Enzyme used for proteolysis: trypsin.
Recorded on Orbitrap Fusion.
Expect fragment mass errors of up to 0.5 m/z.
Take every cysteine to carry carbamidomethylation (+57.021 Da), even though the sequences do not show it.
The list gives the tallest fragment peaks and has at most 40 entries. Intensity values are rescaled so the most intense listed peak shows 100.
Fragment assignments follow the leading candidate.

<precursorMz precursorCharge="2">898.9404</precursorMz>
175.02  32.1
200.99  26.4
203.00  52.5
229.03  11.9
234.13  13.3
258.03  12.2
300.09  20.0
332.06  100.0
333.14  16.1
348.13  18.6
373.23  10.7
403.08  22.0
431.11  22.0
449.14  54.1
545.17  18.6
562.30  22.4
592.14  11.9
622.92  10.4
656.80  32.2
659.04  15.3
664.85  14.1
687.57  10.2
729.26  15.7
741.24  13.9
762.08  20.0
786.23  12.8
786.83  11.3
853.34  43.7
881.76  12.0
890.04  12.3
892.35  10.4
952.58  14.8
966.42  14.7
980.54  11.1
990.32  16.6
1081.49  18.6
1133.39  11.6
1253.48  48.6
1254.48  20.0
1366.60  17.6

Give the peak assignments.
234.13 y2+ | 348.13 y3+ | 449.14 y4+ | 562.30 y5+ | 853.34 y8+ | 966.42 y9+ | 1081.49 y10+ | 1253.48 y12+ | 1366.60 y13+ | 203.00 b2+ | 332.06 b3+ | 431.11 b4+ | 545.17 y5-NH3+ | 175.02 a2+ | 403.08 a4+ | 890.04 p-H2O++ | 1254.48 y12+ iso1

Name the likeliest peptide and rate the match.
{"MAEVIGDDLGSFITNSK": "confident, 99%"}

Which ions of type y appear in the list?
y2, y3, y4, y5, y8, y9, y10, y12 and y13.

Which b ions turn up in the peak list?
b2, b3 and b4.

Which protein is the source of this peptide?
Nitrogenase molybdenum-iron protein beta chain (nifK, O84930), residues 153 to 169.